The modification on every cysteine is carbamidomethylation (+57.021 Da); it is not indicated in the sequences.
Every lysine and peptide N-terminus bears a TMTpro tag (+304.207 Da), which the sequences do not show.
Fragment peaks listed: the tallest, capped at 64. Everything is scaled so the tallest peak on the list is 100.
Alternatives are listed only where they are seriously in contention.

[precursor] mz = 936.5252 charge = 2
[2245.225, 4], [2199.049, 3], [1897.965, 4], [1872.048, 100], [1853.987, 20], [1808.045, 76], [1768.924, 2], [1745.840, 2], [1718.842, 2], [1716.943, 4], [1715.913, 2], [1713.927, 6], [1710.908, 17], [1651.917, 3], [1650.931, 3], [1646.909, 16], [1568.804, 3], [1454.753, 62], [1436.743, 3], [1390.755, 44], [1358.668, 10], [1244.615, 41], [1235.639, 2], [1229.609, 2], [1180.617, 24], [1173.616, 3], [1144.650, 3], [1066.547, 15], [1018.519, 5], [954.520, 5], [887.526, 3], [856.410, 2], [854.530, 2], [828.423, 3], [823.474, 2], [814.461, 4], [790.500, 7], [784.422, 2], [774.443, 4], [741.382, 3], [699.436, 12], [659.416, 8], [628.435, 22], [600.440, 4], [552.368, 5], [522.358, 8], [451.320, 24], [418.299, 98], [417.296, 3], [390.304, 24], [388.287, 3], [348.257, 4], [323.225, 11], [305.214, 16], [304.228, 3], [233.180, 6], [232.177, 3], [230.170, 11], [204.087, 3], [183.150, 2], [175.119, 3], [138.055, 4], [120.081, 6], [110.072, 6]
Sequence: IPLPEGM[+15.9949]DFTK, firm
Elemental formula: C73[13C]14H140N14[15N]4O24S
Calculated mass: 1871.0360 Da
Precursor error: -0.1 ppm
Matched intensity: 62%
Cleavages seen: 7 of 10
Taxon: Python bivittatus
Measured neutral mass: 1871.036 Da
Peak annotations: 1872.048 (parent), 418.299 (b1), 1454.753 (y10), 1390.755 (y10-CH4SO), 1244.615 (y8), 1180.617 (y8-CH4SO), 451.320 (y1), 390.304 (a1), 628.435 (b3), 305.214 (intact tag), 699.436 (y3), 120.081 (immonium F), 1018.519 (y6), 954.520 (y6-CH4SO), 552.368 (y2), 814.461 (y4), 600.440 (a3), 1173.616 (b8), 1436.743 (y10-H2O), 854.530 (b5)

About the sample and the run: Derived from Python bivittatus. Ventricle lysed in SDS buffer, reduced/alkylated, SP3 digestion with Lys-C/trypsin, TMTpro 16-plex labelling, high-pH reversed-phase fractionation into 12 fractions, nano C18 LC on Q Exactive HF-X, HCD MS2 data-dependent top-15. Sample conditions: material: heart ventricle tissue; mixed: pooled feeding timepoints (TMT multiplex). Proteolytic enzyme: trypsin. Tandem mass spectra were obtained on Q Exactive HF-X. These are deconvoluted peaks, so an ion of higher charge, the precursor included, can appear at its 1+ m/z.